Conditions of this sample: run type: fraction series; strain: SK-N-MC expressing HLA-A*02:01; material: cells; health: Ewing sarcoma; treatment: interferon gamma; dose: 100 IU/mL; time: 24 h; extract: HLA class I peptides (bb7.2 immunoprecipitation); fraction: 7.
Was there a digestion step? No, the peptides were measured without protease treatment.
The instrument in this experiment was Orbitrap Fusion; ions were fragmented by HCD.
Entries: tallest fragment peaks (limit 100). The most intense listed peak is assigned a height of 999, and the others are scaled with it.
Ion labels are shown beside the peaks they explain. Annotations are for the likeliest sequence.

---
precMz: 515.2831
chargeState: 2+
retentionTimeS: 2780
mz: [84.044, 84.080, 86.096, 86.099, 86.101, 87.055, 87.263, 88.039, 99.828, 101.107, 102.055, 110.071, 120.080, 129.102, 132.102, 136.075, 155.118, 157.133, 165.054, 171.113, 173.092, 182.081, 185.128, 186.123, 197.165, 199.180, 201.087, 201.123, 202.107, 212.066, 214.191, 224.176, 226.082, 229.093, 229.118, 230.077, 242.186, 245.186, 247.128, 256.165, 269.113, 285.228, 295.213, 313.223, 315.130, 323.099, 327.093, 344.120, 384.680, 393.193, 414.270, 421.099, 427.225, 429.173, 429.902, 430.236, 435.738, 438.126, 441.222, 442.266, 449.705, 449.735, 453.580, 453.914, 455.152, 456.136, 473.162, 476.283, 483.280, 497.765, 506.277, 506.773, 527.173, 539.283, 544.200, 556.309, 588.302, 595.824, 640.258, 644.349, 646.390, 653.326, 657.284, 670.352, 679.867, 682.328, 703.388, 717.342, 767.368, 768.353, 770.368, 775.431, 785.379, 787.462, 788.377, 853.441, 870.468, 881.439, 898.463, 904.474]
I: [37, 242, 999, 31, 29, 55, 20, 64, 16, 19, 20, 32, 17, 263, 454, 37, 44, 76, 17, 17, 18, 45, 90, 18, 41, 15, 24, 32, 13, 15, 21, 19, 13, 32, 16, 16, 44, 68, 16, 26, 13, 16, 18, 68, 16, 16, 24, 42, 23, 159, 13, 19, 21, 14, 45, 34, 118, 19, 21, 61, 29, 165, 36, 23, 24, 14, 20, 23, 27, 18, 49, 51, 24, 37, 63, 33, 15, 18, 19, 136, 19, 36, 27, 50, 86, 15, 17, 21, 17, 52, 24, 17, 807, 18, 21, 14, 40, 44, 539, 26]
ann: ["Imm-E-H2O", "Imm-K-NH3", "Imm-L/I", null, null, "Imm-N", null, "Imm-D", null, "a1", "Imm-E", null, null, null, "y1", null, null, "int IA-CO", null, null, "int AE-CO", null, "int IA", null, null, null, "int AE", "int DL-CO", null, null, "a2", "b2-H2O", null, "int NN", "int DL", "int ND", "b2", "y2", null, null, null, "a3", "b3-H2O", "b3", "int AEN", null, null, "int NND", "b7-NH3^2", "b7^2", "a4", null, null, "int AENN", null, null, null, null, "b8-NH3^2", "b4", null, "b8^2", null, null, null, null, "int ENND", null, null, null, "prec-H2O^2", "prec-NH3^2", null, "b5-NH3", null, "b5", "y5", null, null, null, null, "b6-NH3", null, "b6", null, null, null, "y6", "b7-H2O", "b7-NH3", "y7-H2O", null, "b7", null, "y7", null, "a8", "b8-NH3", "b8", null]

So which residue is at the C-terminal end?
L/I, that is, leucine or isoleucine.

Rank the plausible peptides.
1. KIAENNDLL (99%)

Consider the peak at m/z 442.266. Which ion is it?
The signal at m/z 442.266 is annotated b4: the first 4 residues (KIAE), charge 1+.

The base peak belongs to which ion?
Identity of m/z 86.096: Imm-L/I - the immonium ion of leucine or isoleucine.

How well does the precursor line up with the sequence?
Theory gives m/z 515.2824; the error is then +1.4 ppm.

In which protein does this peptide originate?
Myc box-dependent-interacting protein 1 (BIN1, O00499), residues 102 to 110.